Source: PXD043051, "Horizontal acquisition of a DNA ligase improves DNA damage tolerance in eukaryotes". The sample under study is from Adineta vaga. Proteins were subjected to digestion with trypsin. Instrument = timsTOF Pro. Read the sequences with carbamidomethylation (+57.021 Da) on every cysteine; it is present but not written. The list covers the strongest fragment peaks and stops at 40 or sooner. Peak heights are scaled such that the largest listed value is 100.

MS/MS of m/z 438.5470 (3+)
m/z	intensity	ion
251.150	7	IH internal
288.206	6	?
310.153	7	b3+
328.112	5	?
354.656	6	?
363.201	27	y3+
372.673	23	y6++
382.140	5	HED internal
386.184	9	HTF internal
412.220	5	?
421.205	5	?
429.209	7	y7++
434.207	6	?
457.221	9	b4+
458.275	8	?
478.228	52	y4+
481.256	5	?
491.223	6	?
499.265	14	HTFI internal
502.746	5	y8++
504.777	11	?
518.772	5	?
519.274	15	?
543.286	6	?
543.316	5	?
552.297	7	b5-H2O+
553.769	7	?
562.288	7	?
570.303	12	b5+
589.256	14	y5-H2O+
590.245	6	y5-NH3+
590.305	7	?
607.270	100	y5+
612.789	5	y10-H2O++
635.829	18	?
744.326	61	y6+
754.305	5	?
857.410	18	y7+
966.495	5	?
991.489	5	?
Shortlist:
#1 AHTFIHEDTSR, probability 0.99
Matched intensity: 72%; Cleavages seen: 6 of 10; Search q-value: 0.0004; Order not fixed by the main ion series: A1-T3, T9-R11